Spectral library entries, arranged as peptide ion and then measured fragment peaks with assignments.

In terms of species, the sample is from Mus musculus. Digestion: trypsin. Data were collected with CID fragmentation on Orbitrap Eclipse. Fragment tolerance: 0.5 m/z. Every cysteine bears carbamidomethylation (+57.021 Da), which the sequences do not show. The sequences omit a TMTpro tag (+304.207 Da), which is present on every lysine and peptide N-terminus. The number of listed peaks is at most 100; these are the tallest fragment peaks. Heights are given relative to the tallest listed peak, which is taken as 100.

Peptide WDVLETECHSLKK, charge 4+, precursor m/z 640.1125
BEGIN PEAKS
305.09   4
387.32   4
388.03   5
406.85   5
407.49   5
442.57   8 (y2^2)
450.27   4
451.32   44 (y1)
452.07   10
452.65   4
455.18   8
461.08   15
498.68   9
499.42   14
511.26   5
515.89   6
519.16   8
525.58   7
528.42   7
529.31   5
533.61   5
537.58   8
538.09   16 (y8^3)
542.63   48 (y4^2)
550.48   40
551.41   9
552.17   28
574.70   5
580.56   36 (b7-H2O^2)
581.43   10
585.18   18
589.94   36
591.12   17
591.72   6
595.69   8
599.63   4
606.38   12 (b2)
607.19   6 (b2 iso1)
611.09   27 (y5^2)
612.29   9
613.05   5
617.61   6
618.41   19
619.18   21
619.88   5
623.31   10
626.42   13
627.19   6
628.35   7
631.33   5
632.21   13
656.52   4
660.98   20
663.49   13
667.40   11
670.23   86
691.17   28 (y6^2)
703.35   31 (b12^3)
705.39   15 (b3)
731.53   14
732.60   5
738.25   20 (b9^2)
746.48   5
755.57   17 (y7^2)
767.21   5
781.49   17 (b10^2)
791.64   6
793.86   16
794.58   7
799.99   100
801.48   45
804.52   7
806.22   12 (y8^2)
809.59   7
818.51   7
821.59   5
827.81   34
829.19   5
862.43   8
870.59   18 (y9^2)
872.72   8
873.53   5
879.72   40
881.14   15
881.89   25
882.53   13
883.89   19 (y2)
884.46   28
896.67   5
923.56   7
927.25   4 (y10^2)
933.61   12
934.47   14
947.77   39 (b5)
948.47   27
948.99   8
1004.77   9
1056.54   6
1178.38   5
1338.52   6
END PEAKS
Match confidence: very high

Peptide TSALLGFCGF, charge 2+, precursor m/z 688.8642
BEGIN PEAKS
218.11   3
365.13   10 (y3-H2O)
383.14   48 (y3)
424.30   7
441.19   5
451.37   14
452.18   7
483.91   3
497.85   48
504.55   3
506.22   7
506.71   4
513.47   2
522.38   5
526.97   10
530.21   9 (y4)
532.62   5
535.45   2
537.97   3
542.12   2
549.97   3
554.37   4
559.10   3
560.96   23
564.38   8 (b3)
565.93   3
568.90   4
576.06   3
576.67   3
577.88   56
579.81   7
583.71   24
587.37   50 (y5)
588.23   19 (y5 iso1)
589.90   3
593.00   2
594.13   4
597.41   4
598.32   6
606.36   30
614.40   7
615.05   4
616.00   3
623.40   26
632.16   11
634.39   11
637.39   3
640.09   3
647.97   3
650.83   3
653.21   8
653.84   5
654.35   3
656.81   2
661.66   4
665.72   5
666.33   2
667.52   19
668.49   2
670.80   9
675.34   2
677.46   39 (b4)
678.25   3
679.93   25 (parent-H2O^2)
700.32   14 (y6)
702.80   3
710.54   11
715.07   12
736.45   3
754.49   13
771.30   2
772.12   5
789.15   3
790.53   68 (b5)
791.65   4 (b5 iso1)
793.43   6
798.78   4
801.46   4
804.80   3
806.83   5
807.54   13
813.53   11 (y7)
823.44   9
846.99   4
847.66   28 (b6)
859.52   3
884.46   3 (y8)
890.39   3
926.55   3
952.80   4
954.03   2
994.59   100 (b7)
995.34   5
996.08   5
1003.50   3
1053.70   2
1082.75   3
1154.80   4 (b8)
1165.79   4
1166.67   3
END PEAKS
Match confidence: very high